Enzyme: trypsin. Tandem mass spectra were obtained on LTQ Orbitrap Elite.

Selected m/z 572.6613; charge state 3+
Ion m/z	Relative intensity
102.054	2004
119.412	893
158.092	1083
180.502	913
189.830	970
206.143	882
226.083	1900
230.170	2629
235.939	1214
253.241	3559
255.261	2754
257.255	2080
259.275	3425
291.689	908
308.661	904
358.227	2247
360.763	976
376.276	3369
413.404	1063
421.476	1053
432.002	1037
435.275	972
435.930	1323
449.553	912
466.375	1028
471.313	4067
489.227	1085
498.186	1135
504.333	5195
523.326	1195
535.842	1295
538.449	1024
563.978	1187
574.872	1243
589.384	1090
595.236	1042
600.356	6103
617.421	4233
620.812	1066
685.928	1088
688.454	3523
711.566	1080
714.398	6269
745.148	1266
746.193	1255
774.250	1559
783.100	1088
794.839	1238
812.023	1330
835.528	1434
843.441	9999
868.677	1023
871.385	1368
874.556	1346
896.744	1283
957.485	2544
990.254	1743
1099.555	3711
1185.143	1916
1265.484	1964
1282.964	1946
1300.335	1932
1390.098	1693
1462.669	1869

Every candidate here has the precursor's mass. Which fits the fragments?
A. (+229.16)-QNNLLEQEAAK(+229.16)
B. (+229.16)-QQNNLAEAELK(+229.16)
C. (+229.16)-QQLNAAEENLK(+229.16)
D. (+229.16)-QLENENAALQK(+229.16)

D, that is, (+229.16)-QLENENAALQK(+229.16).

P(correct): 99%
Ions assigned:
mz,ion
102.05,imm(E)
230.17,whole tag
358.23,b1+
376.28,y1+
471.31,b2+
504.33,y2+
600.36,b3+
617.42,y3+
688.45,y4+
714.40,b4+
843.44,b5+
957.49,b6+
1099.56,b8+